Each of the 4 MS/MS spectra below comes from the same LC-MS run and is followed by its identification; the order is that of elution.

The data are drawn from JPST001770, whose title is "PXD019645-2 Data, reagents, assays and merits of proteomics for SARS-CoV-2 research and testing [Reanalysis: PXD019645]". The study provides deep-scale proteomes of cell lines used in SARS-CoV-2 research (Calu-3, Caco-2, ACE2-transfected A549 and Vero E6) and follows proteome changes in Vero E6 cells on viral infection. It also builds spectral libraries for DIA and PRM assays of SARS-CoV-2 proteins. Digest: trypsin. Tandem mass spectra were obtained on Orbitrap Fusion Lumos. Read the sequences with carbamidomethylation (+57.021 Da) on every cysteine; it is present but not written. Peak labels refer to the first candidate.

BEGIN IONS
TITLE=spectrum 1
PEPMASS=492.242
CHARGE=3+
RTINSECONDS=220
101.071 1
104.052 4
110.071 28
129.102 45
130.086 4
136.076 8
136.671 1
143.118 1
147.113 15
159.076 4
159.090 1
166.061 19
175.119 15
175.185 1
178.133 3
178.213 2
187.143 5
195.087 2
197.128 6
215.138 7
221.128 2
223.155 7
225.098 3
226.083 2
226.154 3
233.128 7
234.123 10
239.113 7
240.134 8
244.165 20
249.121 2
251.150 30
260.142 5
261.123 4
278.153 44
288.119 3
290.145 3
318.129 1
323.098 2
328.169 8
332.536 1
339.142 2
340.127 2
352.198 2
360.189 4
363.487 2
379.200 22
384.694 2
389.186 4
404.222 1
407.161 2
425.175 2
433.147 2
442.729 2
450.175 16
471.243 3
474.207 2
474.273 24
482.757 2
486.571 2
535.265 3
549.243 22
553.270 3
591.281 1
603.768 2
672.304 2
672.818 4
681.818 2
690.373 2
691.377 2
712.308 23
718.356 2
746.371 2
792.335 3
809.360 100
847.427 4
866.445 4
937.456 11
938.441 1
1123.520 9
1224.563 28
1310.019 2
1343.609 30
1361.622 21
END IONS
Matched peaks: 110.071 immonium H, 136.076 immonium Y, 159.076 internal TG, 175.119 y1, 223.155 a2, 226.154 internal KP, 233.128 internal PY-CO, 239.113 internal HT, 251.150 b2, 261.123 internal PY, 288.119 internal TGE, 290.145 y2, 352.198 b3, 360.189 internal PYV, 425.175 internal HTGE, 433.147 y3-NH3, 450.175 y3, 549.243 y4, 672.304 y11-H2O 2+, 712.308 y5, 792.335 y6-NH3, 809.360 y6, 937.456 y7, 1123.520 y9, 1224.563 y10, 1343.609 y11-H2O, 1361.622 y11
Leading candidate: IHTGEKPYVCDR
Conf.: 0.99
Modifications: only the fixed ones
Backbone bonds with an ion: 10 of 11
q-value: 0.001
Neutral mass: 1473.704 Da

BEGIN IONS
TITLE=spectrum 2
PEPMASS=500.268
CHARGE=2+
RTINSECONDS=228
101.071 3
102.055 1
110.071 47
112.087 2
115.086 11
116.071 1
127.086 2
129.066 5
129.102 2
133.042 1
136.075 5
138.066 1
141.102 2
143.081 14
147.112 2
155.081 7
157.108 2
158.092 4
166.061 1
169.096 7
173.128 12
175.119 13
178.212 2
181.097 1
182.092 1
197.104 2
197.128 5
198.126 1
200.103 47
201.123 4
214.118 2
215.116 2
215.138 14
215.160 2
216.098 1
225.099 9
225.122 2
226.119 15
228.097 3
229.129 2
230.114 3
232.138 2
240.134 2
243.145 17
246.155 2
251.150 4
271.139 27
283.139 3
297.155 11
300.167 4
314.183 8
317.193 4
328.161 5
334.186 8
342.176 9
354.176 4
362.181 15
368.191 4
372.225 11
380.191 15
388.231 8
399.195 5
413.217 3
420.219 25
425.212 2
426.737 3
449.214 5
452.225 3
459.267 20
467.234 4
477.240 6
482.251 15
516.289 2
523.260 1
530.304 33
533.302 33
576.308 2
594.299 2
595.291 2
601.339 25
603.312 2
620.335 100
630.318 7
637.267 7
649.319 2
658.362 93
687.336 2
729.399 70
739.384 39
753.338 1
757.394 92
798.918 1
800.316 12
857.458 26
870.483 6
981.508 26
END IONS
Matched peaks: 112.087 immonium R-NH3, 115.086 a2, 143.081 b2, 157.108 y1-H2O, 158.092 y1-NH3, 175.119 y1, 182.092 b3-H2O, 200.103 b3, 214.118 internal AAA, 229.129 y2-NH3, 243.145 a4, 246.155 y2, 271.139 b4, 300.167 y3-NH3, 314.183 a5, 317.193 y3, 342.176 b5, 388.231 y4, 399.195 b6, 452.225 b7-H2O, 459.267 y5, 523.260 b8-H2O, 530.304 y6, 594.299 b9-H2O, 601.339 y7, 658.362 y8, 729.399 y9, 857.458 y11
Leading candidate: AAGAAGAAAAAAR
Conf.: 0.90
Modifications: none
Backbone bonds with an ion: 11 of 12
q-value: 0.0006
Neutral mass: 998.521 Da

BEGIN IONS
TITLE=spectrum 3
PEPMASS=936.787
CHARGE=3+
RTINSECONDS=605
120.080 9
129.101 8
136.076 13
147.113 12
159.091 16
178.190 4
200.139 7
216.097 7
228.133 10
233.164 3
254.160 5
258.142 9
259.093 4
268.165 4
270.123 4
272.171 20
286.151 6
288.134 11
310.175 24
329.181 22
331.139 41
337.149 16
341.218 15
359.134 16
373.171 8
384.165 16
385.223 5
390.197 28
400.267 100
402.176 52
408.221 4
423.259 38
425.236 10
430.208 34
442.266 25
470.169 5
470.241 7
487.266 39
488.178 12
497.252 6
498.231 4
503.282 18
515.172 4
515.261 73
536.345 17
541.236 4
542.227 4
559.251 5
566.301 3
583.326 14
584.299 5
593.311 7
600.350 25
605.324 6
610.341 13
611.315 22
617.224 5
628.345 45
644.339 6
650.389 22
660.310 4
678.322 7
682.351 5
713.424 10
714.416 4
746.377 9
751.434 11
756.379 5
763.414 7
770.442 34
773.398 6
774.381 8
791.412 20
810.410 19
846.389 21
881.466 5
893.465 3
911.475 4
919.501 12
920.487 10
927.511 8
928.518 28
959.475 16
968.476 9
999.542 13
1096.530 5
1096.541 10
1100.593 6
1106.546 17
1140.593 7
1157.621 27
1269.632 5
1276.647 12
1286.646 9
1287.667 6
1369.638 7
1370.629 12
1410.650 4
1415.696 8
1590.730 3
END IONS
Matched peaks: 120.080 immonium F, 129.101 y1-H2O, 136.076 immonium Y, 147.113 y1, 286.151 b2, 385.223 b3, 400.267 y3, 498.231 internal EDPR, 584.299 b11 2+, 593.311 b5-H2O, 611.315 b5, 644.339 y5, 682.351 b6, 810.410 b7, 846.389 y7, 959.475 y8, 968.476 b9, 1096.541 b10, 1106.546 y9, 1276.647 y11, 1369.638 b13, 1370.629 b13 iso1
Leading candidate: ERVPEAQTGQASDYGLFLSDEDPRK
Conf.: 0.99
Modifications: none
Backbone bonds with an ion: 16 of 24
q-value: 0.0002
Neutral mass: 2807.339 Da

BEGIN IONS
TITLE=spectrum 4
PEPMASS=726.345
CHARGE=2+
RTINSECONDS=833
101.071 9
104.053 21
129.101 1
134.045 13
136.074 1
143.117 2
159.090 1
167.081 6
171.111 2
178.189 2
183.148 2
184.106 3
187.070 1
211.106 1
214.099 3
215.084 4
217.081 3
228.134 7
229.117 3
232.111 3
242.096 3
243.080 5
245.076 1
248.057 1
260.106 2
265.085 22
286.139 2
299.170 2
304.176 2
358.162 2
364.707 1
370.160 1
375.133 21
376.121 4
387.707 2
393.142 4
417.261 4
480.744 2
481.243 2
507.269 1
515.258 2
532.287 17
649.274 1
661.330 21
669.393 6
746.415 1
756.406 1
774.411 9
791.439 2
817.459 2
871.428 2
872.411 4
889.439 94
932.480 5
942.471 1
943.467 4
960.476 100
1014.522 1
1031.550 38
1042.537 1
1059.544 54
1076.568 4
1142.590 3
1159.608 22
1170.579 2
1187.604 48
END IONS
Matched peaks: 101.071 immonium Q, 104.053 immonium M, 134.045 y1, 143.117 internal AV-CO, 171.111 internal AV, 187.070 internal DA, 217.081 internal DE-CO, 228.134 internal VQ, 229.117 internal LD, 232.111 internal QM-CO, 245.076 internal DE, 260.106 internal QM, 265.085 y2, 286.139 internal DAV, 299.170 internal AVQ, 304.176 b2, 358.162 internal LDE, 375.133 y3-H2O, 387.707 b6 2+, 393.142 y3, 417.261 b3, 480.744 b8 2+, 481.243 b8 2+ iso1, 515.258 b4-NH3, 532.287 b4, 661.330 b5, 746.415 a6, 756.406 b6-H2O, 774.411 b6, 871.428 b7-H2O, 872.411 b7-NH3, 889.439 b7, 932.480 a8, 942.471 b8-H2O, 960.476 b8, 1031.550 a9, 1059.544 b9, 1159.608 a10, 1170.579 b10-NH3, 1187.604 b10
Leading candidate: RFLDELDAVQMD
Conf.: 0.99
Modifications: none
Backbone bonds with an ion: 10 of 11
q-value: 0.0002
Neutral mass: 1450.675 Da